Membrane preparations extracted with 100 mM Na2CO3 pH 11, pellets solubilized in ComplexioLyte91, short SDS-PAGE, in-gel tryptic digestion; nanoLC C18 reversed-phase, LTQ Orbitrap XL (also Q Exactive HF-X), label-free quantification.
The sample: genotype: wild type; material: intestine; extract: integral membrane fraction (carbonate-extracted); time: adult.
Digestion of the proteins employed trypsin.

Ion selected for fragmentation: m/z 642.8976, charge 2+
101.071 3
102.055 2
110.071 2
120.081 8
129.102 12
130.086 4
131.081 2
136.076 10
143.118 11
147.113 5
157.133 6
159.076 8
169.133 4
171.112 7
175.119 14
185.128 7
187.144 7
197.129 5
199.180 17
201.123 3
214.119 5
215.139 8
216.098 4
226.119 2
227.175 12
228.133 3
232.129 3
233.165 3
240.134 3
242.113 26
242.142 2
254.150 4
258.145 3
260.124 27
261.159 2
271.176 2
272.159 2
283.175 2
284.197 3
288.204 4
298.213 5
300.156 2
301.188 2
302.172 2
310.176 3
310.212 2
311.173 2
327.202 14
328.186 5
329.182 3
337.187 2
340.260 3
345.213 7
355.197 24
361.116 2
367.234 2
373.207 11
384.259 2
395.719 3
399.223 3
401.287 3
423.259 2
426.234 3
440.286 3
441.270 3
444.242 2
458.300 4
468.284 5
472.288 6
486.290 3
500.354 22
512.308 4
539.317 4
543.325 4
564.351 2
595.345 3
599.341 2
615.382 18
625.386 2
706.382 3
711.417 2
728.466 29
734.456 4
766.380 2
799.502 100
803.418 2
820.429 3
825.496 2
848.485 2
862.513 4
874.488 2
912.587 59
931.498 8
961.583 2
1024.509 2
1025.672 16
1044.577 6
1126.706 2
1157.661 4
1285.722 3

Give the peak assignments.
799.502 y7, 912.587 y8, 728.466 y6, 260.124 b3, 242.113 b3-H2O, 355.197 b4-H2O, 500.354 y4, 615.382 y5, 199.180 internal-LI-CO, 1025.672 y9, 175.119 y1, 227.175 internal-LI, 373.207 b4, 215.139 internal-TL, 159.076 b2, 345.213 a4, 185.128 internal-IA, 187.144 internal-TL-CO, 157.133 internal-IA-CO, 328.186 internal-LDV, 197.129 internal-TL-H2O, 298.213 internal-LIA, 468.284 b5-H2O, 539.317 b6-H2O, 254.150 internal-GTL-H2O, 458.300 a5, 288.204 y2, 232.129 a3, 399.223 internal-ALDV, 441.270 internal-LDVL, 486.290 b5, 401.287 y3, 300.156 internal-ALD, 384.259 y3-NH3, 271.176 y2-NH3, 131.081 a2, 272.159 internal-GTL

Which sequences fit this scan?
TGTLIALDVLLR (secure)
Another precursor seems to contribute: VALLLLEKEVLDKNDMVQLLGPRPFTEK (5+, m/z 642.57): 147.113 y1, 171.112 b2, 284.197 b3, 931.498 y8, 1044.577 y9, 1157.661 y10, 1285.722 y11